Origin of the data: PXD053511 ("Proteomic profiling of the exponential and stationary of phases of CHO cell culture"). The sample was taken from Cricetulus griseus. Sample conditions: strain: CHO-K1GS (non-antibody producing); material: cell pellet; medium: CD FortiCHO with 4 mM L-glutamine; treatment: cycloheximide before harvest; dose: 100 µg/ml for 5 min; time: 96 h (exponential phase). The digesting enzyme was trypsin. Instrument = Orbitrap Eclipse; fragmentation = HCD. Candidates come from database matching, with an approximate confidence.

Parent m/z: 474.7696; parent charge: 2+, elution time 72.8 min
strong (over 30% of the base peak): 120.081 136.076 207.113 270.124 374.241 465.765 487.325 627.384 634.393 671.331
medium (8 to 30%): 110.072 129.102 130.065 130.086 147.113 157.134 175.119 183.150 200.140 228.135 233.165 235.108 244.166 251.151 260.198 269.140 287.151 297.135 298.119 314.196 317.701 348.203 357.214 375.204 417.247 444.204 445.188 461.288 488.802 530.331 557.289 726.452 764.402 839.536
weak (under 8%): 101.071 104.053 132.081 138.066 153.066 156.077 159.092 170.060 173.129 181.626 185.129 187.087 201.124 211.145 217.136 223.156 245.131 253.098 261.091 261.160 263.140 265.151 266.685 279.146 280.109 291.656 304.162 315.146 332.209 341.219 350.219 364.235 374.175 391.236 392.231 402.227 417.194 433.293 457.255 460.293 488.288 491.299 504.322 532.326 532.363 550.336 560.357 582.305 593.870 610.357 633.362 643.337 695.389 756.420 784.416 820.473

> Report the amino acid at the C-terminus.
K, lysine.

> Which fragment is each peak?
a1 101.071
imm. F 120.081
y1-H2O 129.102
y1-NH3 130.086
y1 147.113
imm. W 159.092
int. IN-CO 200.140
int. IN 228.135
int. FI-CO 233.165
y4++ 244.166
y2 260.198
int. FI 261.160
a2 287.151
b2-H2O 297.135
b2-NH3 298.119
b2 315.146
y5++ 317.701
int. INI 341.219
y3-NH3 357.214
y3 374.241
int. FIN 375.204
y6-NH3++ 402.227
b3-H2O 444.204
b3-NH3 445.188
precursor-H2O++ 465.765
y4 487.325
int. FINI 488.288
b4-H2O 557.289
y5 634.393
b5-H2O 671.331
b6-H2O 784.416
y6 820.473

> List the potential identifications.
QWFINIK (prob. 99%)
Probable co-eluting peptide: YAPLHLVPLIER/3 at m/z 474.28, with y1 175.119, b2 235.108, y2 304.162, y3 417.247, y4 530.331, b5 582.305, y5 627.384, b6 695.389, y6 726.452, y7 839.536